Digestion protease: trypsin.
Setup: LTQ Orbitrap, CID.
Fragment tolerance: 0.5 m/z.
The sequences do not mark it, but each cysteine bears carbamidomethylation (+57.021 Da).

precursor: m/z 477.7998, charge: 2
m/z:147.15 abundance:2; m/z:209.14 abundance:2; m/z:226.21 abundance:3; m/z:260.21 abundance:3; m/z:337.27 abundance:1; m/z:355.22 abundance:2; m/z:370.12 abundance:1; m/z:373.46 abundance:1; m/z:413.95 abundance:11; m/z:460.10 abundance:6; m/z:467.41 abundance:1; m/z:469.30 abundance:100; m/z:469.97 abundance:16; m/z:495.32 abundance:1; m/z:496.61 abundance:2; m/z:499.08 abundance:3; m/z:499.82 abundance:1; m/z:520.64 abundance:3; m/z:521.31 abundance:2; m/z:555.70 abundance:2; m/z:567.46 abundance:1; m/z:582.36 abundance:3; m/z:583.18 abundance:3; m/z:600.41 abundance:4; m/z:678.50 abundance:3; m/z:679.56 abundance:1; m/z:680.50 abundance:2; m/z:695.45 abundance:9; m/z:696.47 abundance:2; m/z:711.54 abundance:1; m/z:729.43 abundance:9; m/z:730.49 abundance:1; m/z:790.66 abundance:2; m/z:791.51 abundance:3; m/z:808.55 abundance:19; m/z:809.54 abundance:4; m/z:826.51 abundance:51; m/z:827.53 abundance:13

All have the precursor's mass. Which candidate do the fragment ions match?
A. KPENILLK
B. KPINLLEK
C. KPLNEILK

Select A (KPENILLK). How many b and y ions does each candidate match? 13 for A, 7 for B and 10 for C.

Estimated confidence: confident, 98%
Interpreted peaks: y7 = 826.51, b7 = 808.55, y7 M+1 = 827.53, y7 2+ = 413.95, y6 = 729.43, b6 = 695.45, y5 = 600.41, b2 = 226.21, b7-NH3 = 791.51, b5 = 582.36, y2 = 260.21, b6-NH3 = 678.50, b6 M+1 = 696.47, y1 = 147.15, y6 M+1 = 730.49, b6-NH3 M+1 = 679.56